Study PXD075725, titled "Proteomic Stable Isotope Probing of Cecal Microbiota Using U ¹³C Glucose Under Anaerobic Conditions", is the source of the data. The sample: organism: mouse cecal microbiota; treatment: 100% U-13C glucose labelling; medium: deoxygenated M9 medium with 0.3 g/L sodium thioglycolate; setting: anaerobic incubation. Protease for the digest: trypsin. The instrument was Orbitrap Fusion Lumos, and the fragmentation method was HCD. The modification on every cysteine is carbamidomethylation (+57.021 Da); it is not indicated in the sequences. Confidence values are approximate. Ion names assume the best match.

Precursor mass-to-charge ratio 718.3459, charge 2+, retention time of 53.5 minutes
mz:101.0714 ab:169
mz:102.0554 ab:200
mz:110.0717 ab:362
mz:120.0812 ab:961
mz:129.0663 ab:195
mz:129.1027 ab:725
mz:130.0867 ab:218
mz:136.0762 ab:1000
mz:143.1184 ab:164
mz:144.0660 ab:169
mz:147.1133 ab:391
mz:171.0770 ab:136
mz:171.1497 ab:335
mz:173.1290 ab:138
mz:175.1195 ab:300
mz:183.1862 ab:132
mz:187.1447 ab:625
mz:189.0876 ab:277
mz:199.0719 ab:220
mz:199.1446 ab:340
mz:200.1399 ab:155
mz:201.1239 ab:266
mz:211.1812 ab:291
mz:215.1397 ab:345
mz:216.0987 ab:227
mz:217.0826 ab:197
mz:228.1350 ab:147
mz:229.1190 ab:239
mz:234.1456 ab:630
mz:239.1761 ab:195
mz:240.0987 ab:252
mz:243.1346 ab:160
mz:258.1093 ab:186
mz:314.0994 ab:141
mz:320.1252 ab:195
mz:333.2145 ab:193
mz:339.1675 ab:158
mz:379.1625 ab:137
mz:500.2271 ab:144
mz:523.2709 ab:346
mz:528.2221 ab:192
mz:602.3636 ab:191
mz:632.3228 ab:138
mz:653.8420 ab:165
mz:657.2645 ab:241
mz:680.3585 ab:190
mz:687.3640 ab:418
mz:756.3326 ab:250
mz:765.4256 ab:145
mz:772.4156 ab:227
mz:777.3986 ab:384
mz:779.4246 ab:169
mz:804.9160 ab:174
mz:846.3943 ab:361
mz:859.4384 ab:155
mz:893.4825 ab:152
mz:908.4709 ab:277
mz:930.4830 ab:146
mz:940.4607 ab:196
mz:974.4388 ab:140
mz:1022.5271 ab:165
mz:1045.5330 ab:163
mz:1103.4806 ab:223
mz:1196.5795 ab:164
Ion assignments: 102.0554 is E immonium; 110.0717 is H immonium; 120.0812 is F immonium; 129.1027 is y1-18; 130.0867 is y1-17; 147.1133 is y1; 234.1456 is y2; 320.1252 is b3; 333.2145 is y3; 500.2271 is a5; 523.2709 is y9(2+); 528.2221 is b5; 632.3228 is y11(2+); 657.2645 is b6; 680.3585 is y6; 756.3326 is b7; 779.4246 is y7; 908.4709 is y8; 974.4388 is b9; 1045.5330 is y9; 1103.4806 is b10
ID: GDFAHEVFAEVSK, probability 0.99
Modified residues: none; Elemental formula: C65H94N16O21; Mass error: -0.5 ppm; Bonds covered: 10 of 12; Precursor neutral mass: 1434.677 Da; Stretches of unproven order: G1-D2, F8-A9
Probable second peptide in the scan: DTDNTGISSELEQYAIKRD (3+), giving 217.0826 is b2; 602.3636 is y5; 765.4256 is y6; 893.4825 is y7; 1022.5271 is y8